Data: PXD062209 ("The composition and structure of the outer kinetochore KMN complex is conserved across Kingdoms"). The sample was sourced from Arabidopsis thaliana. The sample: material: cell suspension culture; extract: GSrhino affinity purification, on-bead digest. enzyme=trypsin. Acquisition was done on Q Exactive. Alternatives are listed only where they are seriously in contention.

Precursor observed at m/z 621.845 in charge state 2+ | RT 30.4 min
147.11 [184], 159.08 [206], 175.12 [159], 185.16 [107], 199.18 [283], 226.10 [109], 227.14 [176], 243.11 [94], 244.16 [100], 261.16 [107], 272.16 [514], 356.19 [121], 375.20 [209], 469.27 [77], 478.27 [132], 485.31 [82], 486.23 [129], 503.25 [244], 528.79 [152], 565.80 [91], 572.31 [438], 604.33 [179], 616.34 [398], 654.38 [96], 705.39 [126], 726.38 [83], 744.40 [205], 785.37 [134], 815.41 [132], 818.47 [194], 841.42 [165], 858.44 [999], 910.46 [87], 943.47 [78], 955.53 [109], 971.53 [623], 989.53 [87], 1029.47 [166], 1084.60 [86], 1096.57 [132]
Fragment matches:
147.11 → y1 +K
261.16 → y2 +N
375.20 → y3 +N
503.25 → y4 +Q
616.34 → y5 +L
744.40 → y6 +Q
858.44 → y7 +N
971.53 → y8 +L
1084.60 → y9 +L
159.08 → b2 +SA
272.16 → b3 +L
1096.57 → b10
486.23 → y4-NH3
841.42 → y7-NH3
244.16 → a3
243.11 → int(NQ)
356.19 → int(LNQ)
Assignment: SALLNQLQNNK, 99%
Molecular formula: C52H91N17O18
Calculated monoisotopic mass: 1241.6728 Da
Intensity explained: 58%
Bonds covered: 9 of 10
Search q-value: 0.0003
Stretches of unproven order: S1-A2
Probably mixed in: SVTHSFVGPLAK (2+), giving y5 485.31, b8 815.41, y8 818.47, y9 955.53